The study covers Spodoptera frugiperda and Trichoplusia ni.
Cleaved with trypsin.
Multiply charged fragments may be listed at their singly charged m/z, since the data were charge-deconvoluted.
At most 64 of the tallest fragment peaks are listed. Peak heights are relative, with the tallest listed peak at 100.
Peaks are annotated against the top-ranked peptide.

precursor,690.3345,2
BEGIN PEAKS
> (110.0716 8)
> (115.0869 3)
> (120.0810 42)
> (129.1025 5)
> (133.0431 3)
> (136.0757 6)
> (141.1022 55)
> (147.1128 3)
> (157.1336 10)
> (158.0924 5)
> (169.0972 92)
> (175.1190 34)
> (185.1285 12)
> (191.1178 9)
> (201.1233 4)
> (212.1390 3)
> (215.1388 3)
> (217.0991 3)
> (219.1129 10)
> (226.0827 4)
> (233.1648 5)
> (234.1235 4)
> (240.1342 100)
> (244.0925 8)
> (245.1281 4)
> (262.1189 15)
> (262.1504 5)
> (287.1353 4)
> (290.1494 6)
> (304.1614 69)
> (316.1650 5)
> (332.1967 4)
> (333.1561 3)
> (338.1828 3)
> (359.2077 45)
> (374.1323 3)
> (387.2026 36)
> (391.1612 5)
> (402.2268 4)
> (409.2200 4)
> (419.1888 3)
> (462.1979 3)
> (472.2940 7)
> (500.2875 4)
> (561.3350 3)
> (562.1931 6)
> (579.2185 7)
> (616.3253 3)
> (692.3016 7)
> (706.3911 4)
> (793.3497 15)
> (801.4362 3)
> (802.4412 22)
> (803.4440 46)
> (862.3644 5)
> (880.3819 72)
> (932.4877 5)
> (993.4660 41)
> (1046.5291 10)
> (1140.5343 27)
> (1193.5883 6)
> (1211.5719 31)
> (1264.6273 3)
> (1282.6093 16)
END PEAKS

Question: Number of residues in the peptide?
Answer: It contains 12 residues.

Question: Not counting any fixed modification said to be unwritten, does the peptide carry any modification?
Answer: Yes, the following: carbamidomethylation on C9.

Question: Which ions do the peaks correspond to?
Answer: imm F (120.08) | imm C(cam) (133.04) | a2 (141.10) | y1-NH3 (158.09) | b2 (169.10) | y1 (175.12) | internal AF-CO (191.12) | internal IS (201.12) | a3 (212.14) | internal TI (215.14) | internal AF (219.11) | b3 (240.13) | y2-NH3 (287.14) | internal AAF (290.15) | y2 (304.16) | internal AFI (332.20) | a4 (359.21) | b4 (387.20) | y3 (419.19) | internal STIC[+57.0215] (462.20) | a5 (472.29) | b5 (500.29) | y4-NH3 (562.19) | y4 (579.22) | y5 (692.30) | y6 (793.35) | y7-H2O (862.36) | y7 (880.38) | y8 (993.47) | y9 (1140.53) | y10 (1211.57) | y11 (1282.61)

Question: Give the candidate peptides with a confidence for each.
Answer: PAAFISTIC[+57.0215]DER
Match confidence: secure
Other candidates: none close

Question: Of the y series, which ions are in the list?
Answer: y1, y2, y3, y4, y5, y6, y7, y8, y9, y10 and y11.

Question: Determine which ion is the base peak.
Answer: For m/z 240.1342, the assignment is b3: the first 3 residues (PAA), charge 1+.